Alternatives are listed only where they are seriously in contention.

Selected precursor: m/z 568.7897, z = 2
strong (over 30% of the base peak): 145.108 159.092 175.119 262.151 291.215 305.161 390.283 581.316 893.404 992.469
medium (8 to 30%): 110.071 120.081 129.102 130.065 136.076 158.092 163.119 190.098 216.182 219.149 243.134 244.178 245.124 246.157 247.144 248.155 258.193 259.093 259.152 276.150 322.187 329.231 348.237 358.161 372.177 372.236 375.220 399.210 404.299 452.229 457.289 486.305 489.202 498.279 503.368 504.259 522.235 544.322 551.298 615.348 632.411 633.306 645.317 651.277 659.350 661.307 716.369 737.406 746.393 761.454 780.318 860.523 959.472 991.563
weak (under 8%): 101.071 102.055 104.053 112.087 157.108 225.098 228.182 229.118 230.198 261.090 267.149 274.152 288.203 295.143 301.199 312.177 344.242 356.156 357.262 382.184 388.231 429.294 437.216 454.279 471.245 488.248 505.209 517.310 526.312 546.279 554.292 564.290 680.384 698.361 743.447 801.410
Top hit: [+144.1021]-VLEEMESR
Chance of being right: 99%
Calculated monoisotopic mass: 1135.5665 Da
Precursor error: -1.5 ppm
Bonds covered: 7 of 7
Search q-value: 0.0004
Measured neutral mass: 1135.565 Da
Order not shown by the fragments: none
Labelled peaks: {"immonium E": 102.055, "immonium M": 104.053, "immonium R-NH3": 112.087, "whole tag": 145.108, "y1-H2O": 157.108, "y1-NH3": 158.092, "y1": 175.119, "a1": 216.182, "b1": 244.178, "y2-NH3": 245.124, "y2": 262.151, "b2": 357.262, "int LEE": 372.177, "b3": 486.305, "y4-NH3": 505.209, "y4": 522.235, "b4": 615.348, "y5": 651.277, "b5": 746.393, "y6": 780.318, "y7": 893.404}

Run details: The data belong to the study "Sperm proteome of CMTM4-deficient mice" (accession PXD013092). Taxonomy: Mus musculus. Sample conditions: material: sperm; itraq mix: Cmtm4 knockout and wild type. Protease used: trypsin. What were the spectra measured on? Q Exactive.